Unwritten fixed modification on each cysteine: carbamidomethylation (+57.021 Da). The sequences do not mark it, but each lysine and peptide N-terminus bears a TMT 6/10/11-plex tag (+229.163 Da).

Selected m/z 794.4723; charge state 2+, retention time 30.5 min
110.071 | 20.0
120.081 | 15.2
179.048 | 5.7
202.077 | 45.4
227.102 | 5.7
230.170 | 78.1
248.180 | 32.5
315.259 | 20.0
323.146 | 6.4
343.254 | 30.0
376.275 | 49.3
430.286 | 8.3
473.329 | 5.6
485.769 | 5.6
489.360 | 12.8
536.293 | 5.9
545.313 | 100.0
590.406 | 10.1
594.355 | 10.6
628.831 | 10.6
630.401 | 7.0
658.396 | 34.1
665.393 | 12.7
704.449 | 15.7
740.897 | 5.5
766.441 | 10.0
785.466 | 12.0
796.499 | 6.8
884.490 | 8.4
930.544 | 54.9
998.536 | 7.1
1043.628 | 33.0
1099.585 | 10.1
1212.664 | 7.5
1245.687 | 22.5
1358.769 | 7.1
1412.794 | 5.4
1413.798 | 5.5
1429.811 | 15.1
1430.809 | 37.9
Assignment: ISDLPENTIK
Est. probability: 99%
Modified residues: only the fixed ones
Calculated monoisotopic mass: 1586.9285 Da
Precursor mass error: +1.0 ppm
Explained intensity: 66%
Cleavages seen: 8 of 9
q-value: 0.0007
Stretches of unproven order: P5-E6
Fragment matches: 545.31 -> b3, 230.17 -> cleaved tag, 930.54 -> y6, 376.28 -> y1, 658.40 -> b4, 1043.63 -> y7, 343.25 -> b1, 1245.69 -> y9, 315.26 -> a1, 704.45 -> y4, 489.36 -> y2, 785.47 -> parent-H2O 2+, 590.41 -> y3, 1099.59 -> b8, 884.49 -> b6, 430.29 -> b2, 1212.66 -> b9, 998.54 -> b7, 630.40 -> a4, 227.10 -> int PE

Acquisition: Sample organism: Chryseobacterium sp. P567. Sample details: strain: WX1; material: cells; time: 24 h; medium: doxycycline degradation medium. Protein cleavage by trypsin. Peptides were fragmented with HCD and the spectra were recorded on Orbitrap Exploris 480.